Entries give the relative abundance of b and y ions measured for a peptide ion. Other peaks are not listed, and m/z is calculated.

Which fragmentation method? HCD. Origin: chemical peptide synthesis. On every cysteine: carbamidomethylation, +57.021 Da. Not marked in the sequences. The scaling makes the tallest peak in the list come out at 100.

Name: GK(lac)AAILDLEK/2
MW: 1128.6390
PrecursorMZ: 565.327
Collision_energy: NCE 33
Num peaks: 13
147.1128 23 y1+
258.1448 77 b2+
276.1554 10 y2+
329.1819 37 b3+
389.2395 20 y3+
400.2191 8 b4+
504.2664 20 y4+
513.3031 3 b5+
617.3505 32 y5+
730.4345 25 y6+
801.4716 50 y7+
854.4982 2 b8+
872.5088 100 y8+

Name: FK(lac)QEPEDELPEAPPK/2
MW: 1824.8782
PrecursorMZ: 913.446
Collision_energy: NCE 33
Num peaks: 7
147.1128 35 y1+
244.1656 33 y2+
341.2183 100 y3+
348.1918 82 b2+
412.2554 50 y4+
638.3508 52 y6+
1221.5997 47 y11+

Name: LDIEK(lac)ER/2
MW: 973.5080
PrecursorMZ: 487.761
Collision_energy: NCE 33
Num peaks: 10
175.1190 24 y1+
229.1183 29 b2+
304.1616 8 y2+
342.2024 2 b3+
373.7058 4 y5++
471.2449 1 b4+
504.2776 34 y3+
633.3203 44 y4+
746.4043 77 y5+
861.4312 100 y6+